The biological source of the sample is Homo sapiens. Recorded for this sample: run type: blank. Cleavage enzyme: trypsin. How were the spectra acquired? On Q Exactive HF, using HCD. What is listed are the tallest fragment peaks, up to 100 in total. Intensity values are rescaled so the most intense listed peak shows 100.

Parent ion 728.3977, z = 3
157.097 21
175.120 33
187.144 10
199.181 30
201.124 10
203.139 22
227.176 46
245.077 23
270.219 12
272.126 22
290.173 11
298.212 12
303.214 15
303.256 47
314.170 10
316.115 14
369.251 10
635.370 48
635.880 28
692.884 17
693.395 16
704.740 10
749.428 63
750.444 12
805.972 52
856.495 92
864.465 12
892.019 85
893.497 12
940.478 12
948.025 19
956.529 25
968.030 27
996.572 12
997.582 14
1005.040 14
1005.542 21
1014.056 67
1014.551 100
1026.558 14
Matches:
- GVDEATIIDILTK(+56.03)RNNAQR (65%)
Neutral mass: 2182.171 Da
Peak identities: 157.097 (b2); 175.120 (y1); 199.181 (internal-II-CO); 227.176 (internal-II); 245.077 (internal-DE); 272.126 (b3); 316.115 (internal-DEA); 635.370 (y10^2); 692.884 (y11^2); 749.428 (y12^2); 805.972 (y13^2); 856.495 (y14^2); 892.019 (y15^2); 948.025 (y16-NH3^2); 956.529 (y16^2); 1005.040 (b18^2); 1005.542 (y17-NH3^2); 1014.056 (y17^2); 1014.551 (y17^2 13C); 1026.558 (y8-NH3)